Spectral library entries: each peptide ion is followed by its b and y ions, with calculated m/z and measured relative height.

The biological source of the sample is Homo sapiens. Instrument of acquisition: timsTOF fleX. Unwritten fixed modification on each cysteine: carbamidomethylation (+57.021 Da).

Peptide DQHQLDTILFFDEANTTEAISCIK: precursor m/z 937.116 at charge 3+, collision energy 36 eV
260.197 : 30 y2, 420.228 : 35 y3, 507.260 : 69 y4, 532.772 : 30 b9 2+, 568.784 : 50 y10 2+, 606.306 : 35 b10 2+, 620.344 : 36 y5, 622.294 : 27 b5
668.824 : 56 y12 2+, 679.841 : 21 b11 2+, 691.381 : 41 y6, 726.338 : 26 y13 2+, 737.321 : 35 b6, 737.354 : 46 b12 2+, 799.872 : 68 y14 2+, 801.875 : 58 b13 2+
820.423 : 35 y7, 837.394 : 52 b14 2+, 838.369 : 28 b7, 873.406 : 41 y15 2+, 894.415 : 37 b15 2+, 921.471 : 46 y8, 929.948 : 37 y16 2+, 944.939 : 65 b16 2+
951.453 : 38 b8, 995.463 : 51 b17 2+, 1022.519 : 100 y9, 1037.014 : 37 y18 2+, 1059.984 : 62 b18 2+, 1064.537 : 52 b9, 1095.503 : 39 b19 2+, 1136.562 : 26 y10
1152.045 : 34 b20 2+, 1195.561 : 53 b21 2+, 1207.599 : 32 y11, 1211.605 : 49 b10, 1336.641 : 37 y12, 1451.668 : 31 y13, 1598.737 : 14 y14

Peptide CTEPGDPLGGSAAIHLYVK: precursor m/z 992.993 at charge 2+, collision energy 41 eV
391.128 : 100 b3, 659.388 : 94 y5, 660.229 : 96 b6, 1058.599 : 92 y10, 1115.621 : 81 y11, 1213.515 : 44 b13, 1576.742 : 68 b16

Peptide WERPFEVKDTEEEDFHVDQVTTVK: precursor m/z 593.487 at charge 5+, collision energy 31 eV
347.229 : 35 y3, 423.201 : 34 b6 2+, 448.277 : 53 y4, 472.230 : 20 b3, 513.783 : 41 y9 2+, 547.345 : 23 y5, 587.317 : 68 y10 2+, 594.296 : 35 b9 2+
644.820 : 75 b10 2+, 644.830 : 23 y11 2+, 675.404 : 24 y6, 709.341 : 41 b11 2+, 709.352 : 100 y12 2+, 716.352 : 29 b5, 773.862 : 32 b12 2+, 773.873 : 65 y13 2+
790.430 : 39 y7, 845.394 : 24 b6, 888.918 : 19 y15 2+, 889.499 : 32 y8, 895.897 : 24 b14 2+, 944.462 : 19 b7, 946.431 : 43 y16 2+, 969.431 : 23 b15 2+
1026.558 : 32 y9, 1087.495 : 21 b17 2+, 1124.534 : 20 y19 2+, 1288.632 : 10 b10, 1288.653 : 11 y11

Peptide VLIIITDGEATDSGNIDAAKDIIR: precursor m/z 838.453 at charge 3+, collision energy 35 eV
326.244 : 66 b3, 358.227 : 55 y6 2+, 439.328 : 48 b4, 552.412 : 66 b5, 653.460 : 44 b6, 694.362 : 55 y13 2+, 744.886 : 62 y14 2+, 768.487 : 38 b7
780.405 : 54 y15 2+, 786.483 : 48 y7, 825.508 : 34 b8, 844.926 : 32 y16 2+, 873.437 : 89 y17 2+, 930.950 : 45 y18 2+, 954.551 : 72 b9, 981.474 : 96 y19 2+
1025.588 : 47 b10, 1038.016 : 100 y20 2+, 1094.558 : 93 y21 2+, 1126.635 : 29 b11, 1151.100 : 50 y22 2+, 1272.691 : 43 y12

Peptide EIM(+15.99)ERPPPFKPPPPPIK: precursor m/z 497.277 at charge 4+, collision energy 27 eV
357.250 : 57 y3, 373.234 : 68 y7 2+, 390.169 : 39 b3, 454.302 : 58 y4, 483.739 : 74 b8 2+, 551.355 : 99 y5, 559.342 : 56 y10 2+, 607.868 : 68 y11 2+
648.408 : 35 y6, 656.395 : 89 y12 2+, 675.313 : 43 b5, 745.461 : 100 y7, 766.900 : 28 b13 2+, 920.495 : 21 b16 2+

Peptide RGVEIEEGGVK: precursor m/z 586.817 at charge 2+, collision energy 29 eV
303.203 : 68 y3, 313.198 : 63 b3, 618.309 : 40 y6, 813.410 : 52 b7, 870.432 : 85 b8, 927.453 : 100 b9, 1026.521 : 29 b10

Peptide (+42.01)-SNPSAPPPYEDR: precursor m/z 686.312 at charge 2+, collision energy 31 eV
244.093 : 74 b2, 341.146 : 100 b3, 419.188 : 69 y3, 428.178 : 55 b4, 582.252 : 71 y4, 679.305 : 32 y5, 776.357 : 11 y6, 873.410 : 54 y7
944.447 : 10 y8, 1128.532 : 76 y10